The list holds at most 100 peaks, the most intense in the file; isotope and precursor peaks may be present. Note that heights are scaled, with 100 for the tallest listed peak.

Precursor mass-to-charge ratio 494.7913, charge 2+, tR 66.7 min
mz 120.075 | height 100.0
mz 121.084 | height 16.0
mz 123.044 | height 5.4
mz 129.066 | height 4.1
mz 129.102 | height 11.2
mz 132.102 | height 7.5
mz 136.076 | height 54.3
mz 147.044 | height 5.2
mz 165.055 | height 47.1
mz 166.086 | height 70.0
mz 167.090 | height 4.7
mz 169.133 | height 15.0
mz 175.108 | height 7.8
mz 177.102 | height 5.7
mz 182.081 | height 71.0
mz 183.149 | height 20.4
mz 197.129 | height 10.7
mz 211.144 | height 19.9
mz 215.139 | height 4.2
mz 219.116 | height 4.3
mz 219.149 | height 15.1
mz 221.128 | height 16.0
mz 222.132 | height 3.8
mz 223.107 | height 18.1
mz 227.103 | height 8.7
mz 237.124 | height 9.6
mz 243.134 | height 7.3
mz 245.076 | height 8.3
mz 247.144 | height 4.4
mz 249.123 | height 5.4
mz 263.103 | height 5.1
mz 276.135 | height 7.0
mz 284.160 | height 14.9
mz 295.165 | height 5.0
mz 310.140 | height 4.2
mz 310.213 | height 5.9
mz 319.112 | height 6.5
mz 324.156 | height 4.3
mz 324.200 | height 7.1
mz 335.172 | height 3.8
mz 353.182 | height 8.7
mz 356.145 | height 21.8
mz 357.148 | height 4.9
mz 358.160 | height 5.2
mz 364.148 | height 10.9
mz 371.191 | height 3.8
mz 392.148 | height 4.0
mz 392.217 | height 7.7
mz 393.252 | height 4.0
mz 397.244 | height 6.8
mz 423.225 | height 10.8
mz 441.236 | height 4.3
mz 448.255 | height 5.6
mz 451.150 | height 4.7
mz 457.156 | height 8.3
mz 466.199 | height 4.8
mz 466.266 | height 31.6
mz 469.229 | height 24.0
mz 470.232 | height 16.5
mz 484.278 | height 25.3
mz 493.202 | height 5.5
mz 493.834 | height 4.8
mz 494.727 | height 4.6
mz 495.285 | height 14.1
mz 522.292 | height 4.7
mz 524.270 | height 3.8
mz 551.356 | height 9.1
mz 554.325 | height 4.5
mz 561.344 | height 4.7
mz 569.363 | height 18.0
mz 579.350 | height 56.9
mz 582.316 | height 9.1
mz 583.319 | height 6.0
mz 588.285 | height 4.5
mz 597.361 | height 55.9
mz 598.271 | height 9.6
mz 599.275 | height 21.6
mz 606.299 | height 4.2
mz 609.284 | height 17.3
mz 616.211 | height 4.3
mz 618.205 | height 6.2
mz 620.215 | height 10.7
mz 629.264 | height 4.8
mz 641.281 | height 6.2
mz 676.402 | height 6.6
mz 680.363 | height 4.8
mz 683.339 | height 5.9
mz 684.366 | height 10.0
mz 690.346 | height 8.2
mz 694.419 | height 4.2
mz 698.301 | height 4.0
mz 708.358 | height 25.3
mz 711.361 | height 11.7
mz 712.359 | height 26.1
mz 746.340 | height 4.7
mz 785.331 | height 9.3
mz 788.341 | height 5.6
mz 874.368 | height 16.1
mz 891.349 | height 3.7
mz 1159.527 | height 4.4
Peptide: LPVSSIPIY 0.99
PTMs: none; Elemental formula: C48H77N9O13; Precursor error: +4.0 ppm; Bond coverage: 7 of 8; Protein: NGFI-A-binding protein 1 (NAB1, Q13506); Location: 89-97; Organism: Homo sapiens; Residues whose order the peaks leave open: L1-P2
Assignments:
182.08: y1
295.17: y2
392.22: y3
211.14: b2
310.21: b3
397.24: b4
484.28: b5
597.36: b6
694.42: b7
466.27: b5-18
579.35: b6-18
676.40: b7-18
183.15: a2
569.36: a6
284.16: int PVS
371.19: int PVSS
136.08: Imm-Y

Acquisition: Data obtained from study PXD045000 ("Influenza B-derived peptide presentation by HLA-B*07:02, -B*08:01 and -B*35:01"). The specimen is from Homo sapiens. Recorded for this sample: strain: C1R.B*35:01; material: B-lymphoblastoid cells; genotype: transfected with HLA-B*35:01; treatment: uninfected; extract: HLA class I peptides immunopurified with W6/32 antibody; fraction: pool 4. There was no protease digestion in this experiment. Mass spectrometer used: Q Exactive.